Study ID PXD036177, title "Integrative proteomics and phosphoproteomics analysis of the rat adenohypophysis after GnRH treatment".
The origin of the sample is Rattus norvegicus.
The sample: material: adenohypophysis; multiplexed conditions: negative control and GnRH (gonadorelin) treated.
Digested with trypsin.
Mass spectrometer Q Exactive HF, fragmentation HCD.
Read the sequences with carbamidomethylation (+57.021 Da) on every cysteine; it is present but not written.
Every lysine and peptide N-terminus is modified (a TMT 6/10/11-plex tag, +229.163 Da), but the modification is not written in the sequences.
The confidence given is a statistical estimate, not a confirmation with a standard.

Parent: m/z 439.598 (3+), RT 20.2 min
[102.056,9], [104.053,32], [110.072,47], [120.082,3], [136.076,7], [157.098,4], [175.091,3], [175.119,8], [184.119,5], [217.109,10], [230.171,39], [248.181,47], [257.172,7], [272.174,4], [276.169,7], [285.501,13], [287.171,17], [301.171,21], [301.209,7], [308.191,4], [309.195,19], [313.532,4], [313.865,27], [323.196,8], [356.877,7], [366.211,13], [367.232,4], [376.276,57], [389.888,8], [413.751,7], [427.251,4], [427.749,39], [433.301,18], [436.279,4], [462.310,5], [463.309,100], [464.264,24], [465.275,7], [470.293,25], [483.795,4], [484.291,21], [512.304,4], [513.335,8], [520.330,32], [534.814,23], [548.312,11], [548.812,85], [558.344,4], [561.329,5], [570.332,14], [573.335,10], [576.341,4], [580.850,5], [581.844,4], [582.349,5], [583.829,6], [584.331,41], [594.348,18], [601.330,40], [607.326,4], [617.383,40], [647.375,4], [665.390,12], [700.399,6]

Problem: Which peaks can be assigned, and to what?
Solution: 376.276 y1 +K; 433.301 y2 +G; 520.330 y3 +S; 617.383 y4 +P; 309.195 y4^2; 301.209 b1 +A; 601.330 b3 +YH; 301.171 b3^2; 700.399 b4 +V; 436.279 a2; 573.335 a3; 110.072 imm(H); 136.076 imm(Y); 230.171 cleaved tag

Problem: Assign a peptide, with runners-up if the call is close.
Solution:
* AYHVPSGK, probability 0.99